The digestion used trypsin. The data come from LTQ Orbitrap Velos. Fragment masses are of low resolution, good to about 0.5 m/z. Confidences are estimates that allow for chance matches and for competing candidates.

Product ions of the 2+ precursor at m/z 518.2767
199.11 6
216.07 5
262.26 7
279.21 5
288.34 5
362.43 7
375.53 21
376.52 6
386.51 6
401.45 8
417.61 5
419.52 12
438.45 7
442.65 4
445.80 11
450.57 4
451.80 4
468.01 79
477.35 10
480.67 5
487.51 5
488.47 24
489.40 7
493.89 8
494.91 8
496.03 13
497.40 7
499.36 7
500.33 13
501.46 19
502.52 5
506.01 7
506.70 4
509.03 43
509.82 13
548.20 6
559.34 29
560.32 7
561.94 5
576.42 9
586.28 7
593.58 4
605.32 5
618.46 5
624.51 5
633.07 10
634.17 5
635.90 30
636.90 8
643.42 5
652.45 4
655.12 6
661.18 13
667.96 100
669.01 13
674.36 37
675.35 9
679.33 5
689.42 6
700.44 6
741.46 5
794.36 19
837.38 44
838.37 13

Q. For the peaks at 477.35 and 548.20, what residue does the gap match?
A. A residue mass of 71.04, that of alanine (A), matches the observed gap of 70.85.

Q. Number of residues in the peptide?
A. Length: 9 residues.

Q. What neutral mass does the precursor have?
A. (m/z − 1.00728) × 2 = 1034.539 Da.

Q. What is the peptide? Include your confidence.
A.
- TPYDALISR	0.99

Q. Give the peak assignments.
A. 262.26 (y2) | 488.47 (y4) | 559.34 (y5) | 674.36 (y6) | 837.38 (y7) | 419.52 (y7(2+)) | 468.01 (y8(2+)) | 199.11 (b2) | 477.35 (b4) | 548.20 (b5) | 661.18 (b6) | 643.42 (b6-18) | 509.03 (p-18(2+)) | 489.40 (y4 M+1) | 560.32 (y5 M+1) | 675.35 (y6 M+1) | 838.37 (y7 M+1)

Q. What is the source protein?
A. Large ribosomal subunit protein mL50 (BEMITA_LOCUS622, A0A9P0EYB1), residues 159 to 167.

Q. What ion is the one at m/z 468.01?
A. That peak, m/z 468.01, is y8(2+): the last 8 residues (PYDALISR), charge 2+.

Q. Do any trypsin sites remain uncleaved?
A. It has none.